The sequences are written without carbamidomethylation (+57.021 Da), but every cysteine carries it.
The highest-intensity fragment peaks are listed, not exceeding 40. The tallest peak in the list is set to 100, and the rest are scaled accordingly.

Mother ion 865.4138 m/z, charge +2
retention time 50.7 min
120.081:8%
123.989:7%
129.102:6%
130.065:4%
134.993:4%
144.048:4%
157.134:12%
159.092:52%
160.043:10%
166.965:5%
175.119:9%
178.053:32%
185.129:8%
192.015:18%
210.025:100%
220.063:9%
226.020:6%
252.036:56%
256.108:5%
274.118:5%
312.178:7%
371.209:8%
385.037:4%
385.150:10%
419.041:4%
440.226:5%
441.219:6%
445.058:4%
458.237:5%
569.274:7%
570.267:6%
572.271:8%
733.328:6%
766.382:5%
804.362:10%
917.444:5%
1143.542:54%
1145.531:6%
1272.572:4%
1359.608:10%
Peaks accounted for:
a2: 157.134
immonium W: 159.092
y1: 175.119
b2: 185.129
internal-WS-18: 256.108
internal-WS: 274.118
y2: 312.178
b3: 371.209
b4-18: 440.226
y3: 441.219
b4: 458.237
b5-18: 569.274
y4: 570.267
y9^2: 572.271
y5: 733.328
y6: 804.362
y7: 917.444
y9: 1143.542
y10: 1272.572
y11: 1359.608
Leading candidate: AIWSEPELAYEEHR, probability 99%
Mods: none
Precursor mass error: +1.3 ppm
Matched intensity: 44%
Backbone bonds with an ion: 11 of 13
Neutral mass: 1728.813 Da
Order not fixed by the main ion series: A1-I2, P6-E7

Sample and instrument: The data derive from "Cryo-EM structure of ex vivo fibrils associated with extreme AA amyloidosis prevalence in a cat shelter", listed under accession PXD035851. Taxonomy: Felis catus. Proteolytic enzyme: trypsin. The measurements used Q Exactive as the mass spectrometer and HCD for fragmentation.